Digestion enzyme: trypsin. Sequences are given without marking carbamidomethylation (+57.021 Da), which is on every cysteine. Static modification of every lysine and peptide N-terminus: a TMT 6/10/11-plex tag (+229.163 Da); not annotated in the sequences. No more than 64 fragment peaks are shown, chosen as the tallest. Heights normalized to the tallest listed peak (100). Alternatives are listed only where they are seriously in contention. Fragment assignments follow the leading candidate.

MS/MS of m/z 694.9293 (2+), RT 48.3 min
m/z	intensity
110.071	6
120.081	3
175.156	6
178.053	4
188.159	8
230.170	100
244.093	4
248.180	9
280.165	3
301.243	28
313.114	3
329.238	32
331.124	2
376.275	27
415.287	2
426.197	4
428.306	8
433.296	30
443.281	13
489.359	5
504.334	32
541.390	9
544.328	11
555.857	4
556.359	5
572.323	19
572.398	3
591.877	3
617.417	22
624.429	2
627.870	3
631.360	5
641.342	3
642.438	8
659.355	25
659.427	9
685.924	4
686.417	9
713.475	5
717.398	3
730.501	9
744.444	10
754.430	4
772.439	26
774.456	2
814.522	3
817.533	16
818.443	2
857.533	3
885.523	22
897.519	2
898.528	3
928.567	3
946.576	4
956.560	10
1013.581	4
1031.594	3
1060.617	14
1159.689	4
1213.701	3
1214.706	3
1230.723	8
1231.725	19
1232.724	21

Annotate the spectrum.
{"230.170": "cleaved tag", "244.093": "int NE", "301.243": "a1", "313.114": "int NES-H2O", "329.238": "b1", "331.124": "int NES", "376.275": "y1", "415.287": "a2", "433.296": "y2", "443.281": "b2", "504.334": "y3", "544.328": "a3", "572.323": "b3", "617.417": "y4", "631.360": "a4", "641.342": "b4-H2O", "659.355": "b4", "685.924": "prec-H2O²⁺", "686.417": "prec-NH3²⁺", "713.475": "y5-NH3", "730.501": "y5", "744.444": "a5", "754.430": "b5-H2O", "772.439": "b5", "817.533": "y6", "857.533": "a6", "885.523": "b6", "928.567": "y7-H2O", "946.576": "y7", "956.560": "b7", "1013.581": "b8", "1060.617": "y8"}

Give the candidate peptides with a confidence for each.
VNESLLAGK - very high